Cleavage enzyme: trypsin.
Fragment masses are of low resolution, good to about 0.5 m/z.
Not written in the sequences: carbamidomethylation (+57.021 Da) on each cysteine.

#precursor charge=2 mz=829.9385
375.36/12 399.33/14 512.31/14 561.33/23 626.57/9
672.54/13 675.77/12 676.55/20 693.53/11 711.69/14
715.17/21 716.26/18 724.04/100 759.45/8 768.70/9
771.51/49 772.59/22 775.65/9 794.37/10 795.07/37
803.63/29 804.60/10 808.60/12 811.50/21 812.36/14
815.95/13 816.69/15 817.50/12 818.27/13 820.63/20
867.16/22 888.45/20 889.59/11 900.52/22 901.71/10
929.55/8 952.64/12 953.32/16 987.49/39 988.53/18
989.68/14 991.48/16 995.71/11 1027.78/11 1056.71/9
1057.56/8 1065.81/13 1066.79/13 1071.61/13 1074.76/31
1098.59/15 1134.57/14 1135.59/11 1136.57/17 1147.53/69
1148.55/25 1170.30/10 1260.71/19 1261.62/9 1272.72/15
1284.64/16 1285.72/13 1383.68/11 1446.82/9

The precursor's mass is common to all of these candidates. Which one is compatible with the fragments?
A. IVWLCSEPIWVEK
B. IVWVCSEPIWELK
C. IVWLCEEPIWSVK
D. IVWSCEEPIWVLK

The peptide is IVWLCSEPIWVEK (A).

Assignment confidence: 0.90
Interpreted peaks: {"y3": 375.36, "b3": 399.33, "b4": 512.31, "y4": 561.33, "y11 2+": 724.04, "b6": 759.45, "y6": 771.51, "y6 13C": 772.59, "b7": 888.45, "b7 13C": 889.59, "y7": 900.52, "y7 13C": 901.71, "y8": 987.49, "y8 13C": 988.53, "b9": 1098.59, "y9": 1147.53, "y9 13C": 1148.55, "y10": 1260.71, "y10 13C": 1261.62, "b10": 1284.64, "b10 13C": 1285.72, "b11": 1383.68, "y11": 1446.82}